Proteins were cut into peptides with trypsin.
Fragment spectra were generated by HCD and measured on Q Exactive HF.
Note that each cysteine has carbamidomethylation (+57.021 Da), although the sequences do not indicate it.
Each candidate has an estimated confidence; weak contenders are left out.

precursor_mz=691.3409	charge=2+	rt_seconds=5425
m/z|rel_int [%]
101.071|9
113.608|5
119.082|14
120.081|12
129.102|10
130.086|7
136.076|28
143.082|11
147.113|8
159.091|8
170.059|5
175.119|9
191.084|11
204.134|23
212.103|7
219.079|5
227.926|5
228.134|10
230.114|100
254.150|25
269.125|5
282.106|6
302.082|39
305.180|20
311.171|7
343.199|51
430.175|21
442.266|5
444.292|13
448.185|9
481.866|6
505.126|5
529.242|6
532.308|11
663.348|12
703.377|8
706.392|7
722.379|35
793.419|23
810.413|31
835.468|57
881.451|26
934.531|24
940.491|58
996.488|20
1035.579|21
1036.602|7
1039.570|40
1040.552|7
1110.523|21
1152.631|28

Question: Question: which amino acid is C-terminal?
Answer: Lysine, i.e. K.

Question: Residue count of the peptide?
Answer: 13 amino acid residues.

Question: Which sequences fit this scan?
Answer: GTLNDAFMNLTGK (confidence 99%)

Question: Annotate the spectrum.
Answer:
- 120.081: immonium F
- 129.102: y1-H2O
- 130.086: y1-NH3
- 147.113: y1
- 204.134: y2
- 254.150: b3-H2O
- 305.180: y3
- 532.308: y5
- 663.348: y6
- 810.413: y7
- 881.451: y8
- 996.488: y9
- 1110.523: y10
Apparently also in the isolation window: SMQTVLYDVAVR, 2+, precursor 691.36. Ions: y1 175.119, b2 219.079, y4 444.292, b4 448.185, y6 722.379, y7 835.468, y8 934.531, y9 1035.579